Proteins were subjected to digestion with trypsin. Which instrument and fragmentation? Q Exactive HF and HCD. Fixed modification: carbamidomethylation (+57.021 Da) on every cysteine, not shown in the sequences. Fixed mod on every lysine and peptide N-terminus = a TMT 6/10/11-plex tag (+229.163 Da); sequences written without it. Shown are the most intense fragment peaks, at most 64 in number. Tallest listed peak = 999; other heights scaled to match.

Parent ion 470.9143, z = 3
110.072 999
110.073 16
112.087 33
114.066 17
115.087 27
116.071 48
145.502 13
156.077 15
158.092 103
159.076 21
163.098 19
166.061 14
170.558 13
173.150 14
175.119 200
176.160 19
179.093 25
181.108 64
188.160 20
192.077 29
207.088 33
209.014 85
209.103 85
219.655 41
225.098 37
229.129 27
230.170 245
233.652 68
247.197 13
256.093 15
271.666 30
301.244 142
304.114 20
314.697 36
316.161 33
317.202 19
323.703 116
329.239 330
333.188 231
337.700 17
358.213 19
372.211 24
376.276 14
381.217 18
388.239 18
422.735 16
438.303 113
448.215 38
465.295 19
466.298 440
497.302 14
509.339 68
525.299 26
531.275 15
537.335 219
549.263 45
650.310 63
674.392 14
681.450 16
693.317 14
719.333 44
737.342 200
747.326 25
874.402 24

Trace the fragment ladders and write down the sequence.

The 3+ precursor at m/z 470.9143 corresponds to a neutral mass of 1409.721 Da.

From a start of water plus a proton (19.018), the y ions read from the C-terminal end:
y1 175.119: +156.101 = R
y3 333.188: +158.069 = possibly A + S, or G + T (order not shown)
y4 448.215: +115.027 = D
y5 549.263: +101.048 = T
y6 650.310: +101.047 = T
y7 737.342: +87.032 = S
y8 874.402: +137.060 = H
Difference between MH+ and the last y ion: 536.33 = residues left unassigned

We read the b series from the N-terminus, starting from a proton (1.007):
b1 329.239: +328.232 = V with the terminal +229.16
b2 466.298: +137.059 = H
b3 537.335: +71.037 = A
b4 674.392: +137.057 = H

So far the sequence reads VHAHSTTD{158.069}R, with masses in place of the unread parts.

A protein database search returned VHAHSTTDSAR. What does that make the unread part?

- SA: calculated 158.069, observed 158.069
Its calculated mass is 1409.721 Da, and the precursor gives 1409.721.

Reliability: 99%
Labelled peaks: 110.072 = imm H; 112.087 = imm R-NH3; 158.092 = y1-NH3; 159.076 = SA internal; 175.119 = y1; 181.108 = HA-CO internal; 207.088 = HS-H2O internal; 209.103 = HA internal; 225.098 = HS internal; 229.129 = y2-NH3; 230.170 = whole tag; 233.652 = b2++; 301.244 = a1; 304.114 = TDS internal; 316.161 = y3-NH3; 329.239 = b1; 333.188 = y3; 337.700 = b4++; 372.211 = b5-H2O++; 381.217 = b5++; 422.735 = b6-H2O++; 438.303 = a2; 448.215 = y4; 466.298 = b2; 509.339 = a3; 537.335 = b3; 549.263 = y5; 650.310 = y6; 674.392 = b4; 719.333 = y7-H2O; 737.342 = y7; 874.402 = y8